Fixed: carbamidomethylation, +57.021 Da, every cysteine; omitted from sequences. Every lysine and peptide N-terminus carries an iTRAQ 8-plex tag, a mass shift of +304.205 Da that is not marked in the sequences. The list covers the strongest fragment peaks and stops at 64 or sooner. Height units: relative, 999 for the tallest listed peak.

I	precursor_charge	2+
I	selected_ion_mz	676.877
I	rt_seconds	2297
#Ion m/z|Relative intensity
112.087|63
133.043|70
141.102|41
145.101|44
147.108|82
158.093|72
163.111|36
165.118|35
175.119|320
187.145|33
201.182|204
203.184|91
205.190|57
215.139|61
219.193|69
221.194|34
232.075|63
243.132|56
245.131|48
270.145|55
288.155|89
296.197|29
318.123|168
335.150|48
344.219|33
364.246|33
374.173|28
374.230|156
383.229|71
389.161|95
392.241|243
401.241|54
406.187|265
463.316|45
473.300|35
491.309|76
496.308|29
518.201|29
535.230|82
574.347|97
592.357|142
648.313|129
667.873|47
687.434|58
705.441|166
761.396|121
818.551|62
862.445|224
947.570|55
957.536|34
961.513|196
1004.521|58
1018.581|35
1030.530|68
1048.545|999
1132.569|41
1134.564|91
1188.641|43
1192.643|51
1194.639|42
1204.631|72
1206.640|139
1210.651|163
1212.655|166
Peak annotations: 175.119 -> y1+ +R, 335.150 -> y2+ +C, 406.187 -> y3+ +A, 535.230 -> y4+ +E, 648.313 -> y5+ +L, 761.396 -> y6+ +L, 862.445 -> y7+ +T, 961.513 -> y8+ +V, 392.241 -> b1+ +S, 491.309 -> b2+ +V, 592.357 -> b3+ +T, 705.441 -> b4+ +L, 947.570 -> b6+ +LE, 158.093 -> y1-NH3+, 318.123 -> y2-NH3+, 389.161 -> y3-NH3+, 518.201 -> y4-NH3+, 473.300 -> b2-H2O+, 574.347 -> b3-H2O+, 687.434 -> b4-H2O+, 364.246 -> a1+, 463.316 -> a2+, 667.873 -> p-H2O++, 187.145 -> internal-TL-CO, 215.139 -> internal-TL, 232.075 -> internal-AC, 243.132 -> internal-LE, 112.087 -> Imm-R-NH3, 133.043 -> Imm-C(cam)
What it could be:
1) SVTLLEACR (confidence 99%)
Elemental formula: C50[13C]7H101N16[15N]O18S; Calculated mass: 1351.7436 Da; Matched intensity: 48%; Cleavages seen: 8 of 8; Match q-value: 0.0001; Protein: Apolipoprotein F (LOC102189464, A0A452DNE9); Species: Capra hircus; Precursor neutral mass: 1351.739 Da; Order not shown by the fragments: none

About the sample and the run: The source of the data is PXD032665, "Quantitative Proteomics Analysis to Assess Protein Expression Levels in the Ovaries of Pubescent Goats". Sample origin: Capra hircus. Conditions of this sample: strain: Anhui white goat; material: ovary; itraq mix: prepubertal and pubertal ovaries. The digestion used trypsin. Instrument | Q Exactive HF.